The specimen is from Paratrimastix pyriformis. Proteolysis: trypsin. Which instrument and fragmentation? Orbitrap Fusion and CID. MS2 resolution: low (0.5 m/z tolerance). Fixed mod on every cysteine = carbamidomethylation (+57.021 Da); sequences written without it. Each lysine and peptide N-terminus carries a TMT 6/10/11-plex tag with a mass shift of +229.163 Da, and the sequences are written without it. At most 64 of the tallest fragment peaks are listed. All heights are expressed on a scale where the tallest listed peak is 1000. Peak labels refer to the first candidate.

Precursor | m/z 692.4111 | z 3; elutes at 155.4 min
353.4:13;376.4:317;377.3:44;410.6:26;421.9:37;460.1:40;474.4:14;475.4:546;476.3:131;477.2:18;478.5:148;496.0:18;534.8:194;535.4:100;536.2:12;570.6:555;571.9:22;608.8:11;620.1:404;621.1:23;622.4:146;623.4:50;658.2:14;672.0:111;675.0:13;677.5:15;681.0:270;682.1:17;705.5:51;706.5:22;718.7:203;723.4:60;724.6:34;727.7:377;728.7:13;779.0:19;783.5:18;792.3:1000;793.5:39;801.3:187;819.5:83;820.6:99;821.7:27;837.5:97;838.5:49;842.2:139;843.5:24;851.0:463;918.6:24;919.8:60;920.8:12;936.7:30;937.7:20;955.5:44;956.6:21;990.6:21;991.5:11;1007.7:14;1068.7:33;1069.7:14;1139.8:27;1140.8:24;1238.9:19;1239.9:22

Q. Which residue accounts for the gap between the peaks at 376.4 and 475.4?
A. For a gap of 99.0, the match is valine (V), with residue mass 99.1.

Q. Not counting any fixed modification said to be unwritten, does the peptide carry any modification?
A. No, none to report.

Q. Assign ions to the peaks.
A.
376.4,y1
475.4,y2
622.4,y3
723.4,y4
837.5,y5
955.5,b7
478.5,b7^2
1068.7,b8
534.8,b8^2
570.6,b9^2
620.1,b10^2
727.7,b12^2
801.3,b13^2
851.0,b14^2
705.5,y4-H2O
819.5,y5-H2O
918.6,y6-H2O
377.3,y1 isotope
476.3,y2 isotope
623.4,y3 isotope
706.5,y4-H2O isotope
724.6,y4 isotope
838.5,y5 isotope
956.6,b7 isotope
1069.7,b8 isotope

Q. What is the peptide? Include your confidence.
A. SEPDLALLAVNTFVK (confidence 99%)

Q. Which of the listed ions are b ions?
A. b7, b8, b9, b10, b12, b13 and b14.